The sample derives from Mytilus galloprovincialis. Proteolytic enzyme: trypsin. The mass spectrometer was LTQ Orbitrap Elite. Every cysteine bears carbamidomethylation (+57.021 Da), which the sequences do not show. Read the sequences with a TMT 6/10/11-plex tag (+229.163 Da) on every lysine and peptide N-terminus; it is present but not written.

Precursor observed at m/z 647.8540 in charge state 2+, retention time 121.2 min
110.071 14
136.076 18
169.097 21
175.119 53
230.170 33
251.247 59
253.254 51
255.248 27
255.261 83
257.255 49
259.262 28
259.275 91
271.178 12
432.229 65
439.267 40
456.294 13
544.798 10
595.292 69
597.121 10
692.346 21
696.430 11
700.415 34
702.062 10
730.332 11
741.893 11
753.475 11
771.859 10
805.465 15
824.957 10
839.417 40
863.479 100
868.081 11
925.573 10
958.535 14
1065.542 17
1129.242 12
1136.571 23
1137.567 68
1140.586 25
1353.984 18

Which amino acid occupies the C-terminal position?
That is arginine (R).

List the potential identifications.
SDYPFPALR 99%

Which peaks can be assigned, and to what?
- 136.076: immonium Y
- 175.119: y1
- 230.170: cleaved tag
- 271.178: y2-NH3
- 432.229: b2
- 439.267: y4-NH3
- 456.294: y4
- 595.292: b3
- 692.346: b4
- 700.415: y6
- 839.417: b5
- 863.479: y7

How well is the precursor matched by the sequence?
The error is +1.1 ppm, given a calculated m/z of 647.8533.